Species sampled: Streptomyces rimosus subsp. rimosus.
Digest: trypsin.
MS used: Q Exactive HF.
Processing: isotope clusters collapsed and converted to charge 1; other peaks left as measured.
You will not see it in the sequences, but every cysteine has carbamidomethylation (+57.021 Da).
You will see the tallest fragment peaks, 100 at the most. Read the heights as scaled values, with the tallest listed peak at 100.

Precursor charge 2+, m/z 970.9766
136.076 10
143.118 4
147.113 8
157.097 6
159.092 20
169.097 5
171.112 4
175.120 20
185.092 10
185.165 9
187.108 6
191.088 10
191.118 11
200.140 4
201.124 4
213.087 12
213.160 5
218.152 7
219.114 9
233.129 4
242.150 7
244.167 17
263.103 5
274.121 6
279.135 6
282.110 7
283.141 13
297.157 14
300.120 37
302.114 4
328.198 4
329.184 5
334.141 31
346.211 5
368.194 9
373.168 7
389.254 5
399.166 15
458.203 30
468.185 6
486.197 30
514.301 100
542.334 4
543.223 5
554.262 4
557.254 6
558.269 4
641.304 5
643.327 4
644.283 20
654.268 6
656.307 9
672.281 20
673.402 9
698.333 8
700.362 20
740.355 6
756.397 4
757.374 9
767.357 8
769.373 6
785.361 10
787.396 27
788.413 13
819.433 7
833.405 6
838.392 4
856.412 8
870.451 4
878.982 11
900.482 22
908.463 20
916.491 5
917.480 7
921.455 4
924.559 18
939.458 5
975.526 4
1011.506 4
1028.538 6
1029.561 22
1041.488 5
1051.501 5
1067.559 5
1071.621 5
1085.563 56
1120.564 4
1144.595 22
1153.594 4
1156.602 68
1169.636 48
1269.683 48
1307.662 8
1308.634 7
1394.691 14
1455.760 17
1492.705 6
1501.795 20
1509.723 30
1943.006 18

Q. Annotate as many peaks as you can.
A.
147.11 → y1
157.10 → a2
159.09 → W immonium
169.10 → PA internal
185.09 → b2
200.14 → y2-H2O
201.12 → y2-NH3
213.09 → PD internal
218.15 → y2
242.15 → QI internal
274.12 → DW-CO internal
282.11 → b3-H2O
297.16 → PAQ internal
300.12 → b3
302.11 → DW internal
328.20 → y3-H2O
329.18 → y3-NH3
346.21 → y3
368.19 → PAQA internal
373.17 → WW internal
399.17 → PDW internal
458.20 → a4
468.19 → b4-H2O
486.20 → b4
514.30 → y5
644.28 → a5
654.27 → b5-H2O
672.28 → b5
698.33 → PDWWL internal
700.36 → y7
757.37 → a6
767.36 → b6-H2O
769.37 → PDWWLA internal
785.36 → b6
787.40 → y8
838.39 → b7-H2O
856.41 → b7
900.48 → y9
1011.51 → y10-NH3
1028.54 → y10
1041.49 → b9
1067.56 → y11-H2O
1085.56 → y11
1156.60 → y12
1269.68 → y13
1455.76 → y14

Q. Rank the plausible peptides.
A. SPDWWLAGQISGEPAQAK
Certainty: 99%
Also possible: nothing close

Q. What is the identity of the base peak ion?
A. Ion: y5. m/z: 514.301. Corresponds to the last 5 residues (PAQAK), charge 1+.

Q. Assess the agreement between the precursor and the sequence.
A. -2.2 ppm, based on a calculated m/z of 970.9787.